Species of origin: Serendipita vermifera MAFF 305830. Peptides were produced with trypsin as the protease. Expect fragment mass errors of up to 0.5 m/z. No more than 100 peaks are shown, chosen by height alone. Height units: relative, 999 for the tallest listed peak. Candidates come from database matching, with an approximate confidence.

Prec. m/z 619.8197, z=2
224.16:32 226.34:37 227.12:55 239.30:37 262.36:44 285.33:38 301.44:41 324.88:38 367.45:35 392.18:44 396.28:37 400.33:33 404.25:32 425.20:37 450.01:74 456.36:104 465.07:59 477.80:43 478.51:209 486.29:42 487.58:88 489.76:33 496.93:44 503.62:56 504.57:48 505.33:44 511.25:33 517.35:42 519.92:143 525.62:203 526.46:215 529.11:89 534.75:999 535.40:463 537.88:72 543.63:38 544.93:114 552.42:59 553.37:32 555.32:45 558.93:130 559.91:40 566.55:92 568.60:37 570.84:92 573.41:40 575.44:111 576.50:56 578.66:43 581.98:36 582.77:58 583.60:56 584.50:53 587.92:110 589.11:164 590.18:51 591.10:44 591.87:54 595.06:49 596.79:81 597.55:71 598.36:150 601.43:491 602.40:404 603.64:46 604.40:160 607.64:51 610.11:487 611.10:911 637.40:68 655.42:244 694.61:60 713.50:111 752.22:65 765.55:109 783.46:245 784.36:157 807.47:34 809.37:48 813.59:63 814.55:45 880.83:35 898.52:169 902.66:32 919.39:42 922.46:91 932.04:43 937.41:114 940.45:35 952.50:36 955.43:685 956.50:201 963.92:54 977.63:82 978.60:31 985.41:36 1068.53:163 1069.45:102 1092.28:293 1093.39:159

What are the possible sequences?
#1 GIIGDKETYDK: 0.99

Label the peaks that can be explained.
mz,ion
262.36,y2
425.20,y3
456.36,b5
478.51,y8(2+)
526.46,y4
534.75,y9(2+)
611.10,p-H2O(2+)
637.40,y5-H2O
655.42,y5
713.50,b7
783.46,y6
784.36,y6 M+1
898.52,y7
937.41,y8-H2O
955.43,y8
956.50,y8 M+1
977.63,b9
978.60,b9 M+1
1068.53,y9
1069.45,y9 M+1

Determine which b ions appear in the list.
b5, b7 and b9.